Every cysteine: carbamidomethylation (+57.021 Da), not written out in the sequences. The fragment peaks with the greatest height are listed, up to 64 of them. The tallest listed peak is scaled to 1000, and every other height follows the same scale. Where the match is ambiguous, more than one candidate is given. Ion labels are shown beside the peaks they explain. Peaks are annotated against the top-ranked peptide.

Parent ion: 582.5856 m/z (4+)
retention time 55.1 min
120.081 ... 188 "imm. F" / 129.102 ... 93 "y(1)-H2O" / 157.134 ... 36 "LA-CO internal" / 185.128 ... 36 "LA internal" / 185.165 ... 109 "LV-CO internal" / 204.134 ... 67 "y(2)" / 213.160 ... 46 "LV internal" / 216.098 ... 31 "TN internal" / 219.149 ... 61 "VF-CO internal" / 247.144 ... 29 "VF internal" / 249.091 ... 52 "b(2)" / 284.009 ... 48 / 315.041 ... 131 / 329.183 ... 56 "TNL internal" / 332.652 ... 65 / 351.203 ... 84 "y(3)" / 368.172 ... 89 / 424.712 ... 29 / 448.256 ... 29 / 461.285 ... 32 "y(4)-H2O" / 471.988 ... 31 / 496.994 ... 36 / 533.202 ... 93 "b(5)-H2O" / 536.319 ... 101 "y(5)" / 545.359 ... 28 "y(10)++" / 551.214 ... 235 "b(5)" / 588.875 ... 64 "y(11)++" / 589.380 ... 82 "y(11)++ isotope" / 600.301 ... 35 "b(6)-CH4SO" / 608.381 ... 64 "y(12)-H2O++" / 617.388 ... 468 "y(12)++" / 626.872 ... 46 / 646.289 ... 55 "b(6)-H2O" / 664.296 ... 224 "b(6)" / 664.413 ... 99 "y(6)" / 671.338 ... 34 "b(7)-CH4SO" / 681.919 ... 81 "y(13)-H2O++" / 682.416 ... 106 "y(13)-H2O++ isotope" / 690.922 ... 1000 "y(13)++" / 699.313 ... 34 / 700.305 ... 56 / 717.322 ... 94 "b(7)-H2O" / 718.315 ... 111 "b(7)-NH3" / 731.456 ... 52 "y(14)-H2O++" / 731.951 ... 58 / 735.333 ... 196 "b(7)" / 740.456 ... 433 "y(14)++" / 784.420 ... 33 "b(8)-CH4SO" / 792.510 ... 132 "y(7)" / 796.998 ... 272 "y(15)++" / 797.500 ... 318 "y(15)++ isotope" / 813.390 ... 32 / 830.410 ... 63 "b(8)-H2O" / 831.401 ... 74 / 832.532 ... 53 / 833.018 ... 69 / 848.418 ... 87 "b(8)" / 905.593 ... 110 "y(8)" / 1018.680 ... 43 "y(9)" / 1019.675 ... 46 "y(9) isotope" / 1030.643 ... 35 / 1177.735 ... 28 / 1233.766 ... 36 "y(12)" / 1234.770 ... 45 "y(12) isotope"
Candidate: M(ox)TSTNLALVFGSALLKKGKFGK
Match confidence: 0.99
Formula: C106H179N27O29S
Matched intensity: 86%
Bond coverage: 16 of 21
From protein: Rho GTPase-activating protein 36 (ARHGAP36, Q6ZRI8)
Order taken from the database: M1-T2, S3-N5, G18-K19, G21-K22

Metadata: organism=Homo sapiens. The digest was prepared with trypsin. Fragmentation: HCD.